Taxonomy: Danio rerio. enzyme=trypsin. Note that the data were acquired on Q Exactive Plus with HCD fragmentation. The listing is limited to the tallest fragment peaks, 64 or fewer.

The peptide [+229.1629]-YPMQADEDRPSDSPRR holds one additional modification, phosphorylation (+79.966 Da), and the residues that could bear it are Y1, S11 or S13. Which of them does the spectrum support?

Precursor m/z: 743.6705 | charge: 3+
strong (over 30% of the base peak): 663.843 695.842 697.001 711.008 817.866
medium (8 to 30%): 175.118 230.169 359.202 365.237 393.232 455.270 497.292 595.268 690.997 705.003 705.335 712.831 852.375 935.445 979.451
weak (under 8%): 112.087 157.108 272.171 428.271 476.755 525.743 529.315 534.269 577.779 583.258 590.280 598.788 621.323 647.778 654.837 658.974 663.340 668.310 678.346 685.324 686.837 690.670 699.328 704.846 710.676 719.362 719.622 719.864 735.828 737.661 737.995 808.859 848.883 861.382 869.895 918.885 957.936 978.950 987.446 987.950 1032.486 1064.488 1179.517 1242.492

Localized to S13: [+229.1629]-YPMQADEDRPSDS[+79.9663]PRR. ion(s): y4+ at 595.268 and b12++ at 817.866 | fits: S13 | does not fit: S11. S13 fits b1+ at 393.232, y4+ at 595.268 and b12++ at 817.866; the alternative, Y1, fails to.

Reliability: very high
Fragment ions: 112.087 is R-NH3 immonium; 157.108 is y1-H2O+; 175.118 is y1+; 230.169 is whole tag; 365.237 is a1+; 393.232 is b1+; 428.271 is y3+; 476.755 is y8-H3PO4++; 497.292 is y4-H3PO4+; 525.743 is y8++; 534.269 is y9-H3PO4++; 583.258 is y9++; 595.268 is y4+; 598.788 is y10-H3PO4++; 621.323 is b3+; 647.778 is y10++; 668.310 is b9++; 711.008 is p-H3PO4+++; 737.661 is p-H2O+++; 737.995 is p-NH3+++; 808.859 is b12-H2O++; 817.866 is b12++; 852.375 is b13-H3PO4++; 869.895 is y15-H3PO4++; 918.885 is y15++; 935.445 is b6+; 978.950 is b15-H3PO4++; 979.451 is b15-H3PO4++ isotope; 1064.488 is b7+; 1179.517 is b8+